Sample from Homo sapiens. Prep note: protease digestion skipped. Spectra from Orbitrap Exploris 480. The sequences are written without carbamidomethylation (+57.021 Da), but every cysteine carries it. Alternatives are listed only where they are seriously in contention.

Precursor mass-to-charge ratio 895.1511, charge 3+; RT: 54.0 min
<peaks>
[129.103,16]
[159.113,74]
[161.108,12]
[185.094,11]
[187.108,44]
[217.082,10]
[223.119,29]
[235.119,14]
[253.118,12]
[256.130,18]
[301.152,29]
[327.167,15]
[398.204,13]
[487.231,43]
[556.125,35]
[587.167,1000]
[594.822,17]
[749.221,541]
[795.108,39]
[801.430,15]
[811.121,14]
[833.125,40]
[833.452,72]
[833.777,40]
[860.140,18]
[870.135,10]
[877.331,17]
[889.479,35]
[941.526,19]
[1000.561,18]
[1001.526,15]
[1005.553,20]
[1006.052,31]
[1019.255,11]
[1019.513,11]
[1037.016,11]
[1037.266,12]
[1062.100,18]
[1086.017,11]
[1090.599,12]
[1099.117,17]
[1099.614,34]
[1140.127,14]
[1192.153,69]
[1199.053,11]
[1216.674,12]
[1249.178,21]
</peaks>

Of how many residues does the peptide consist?
24 residues.

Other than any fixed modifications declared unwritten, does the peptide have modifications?
No, none to report.

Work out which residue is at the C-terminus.
Serine, written S.

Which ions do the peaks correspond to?
159.113: a2, 187.108: b2, 253.118: y2, 301.152: b3, 398.204: b4, 487.231: y4, 795.108: y21^3, 801.430: y7, 833.452: b15-H2O^2, 889.479: precursor-NH3^3, 941.526: y17^2, 1000.561: y9, 1005.553: y18^2, 1006.052: b18^2, 1062.100: y19^2, 1090.599: b20-NH3^2, 1099.117: b20^2, 1099.614: y10, 1192.153: y21^2, 1249.178: y22^2

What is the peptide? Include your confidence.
{"SVNPYLQGQRLDNVVAKKSVPHFS": "99%"}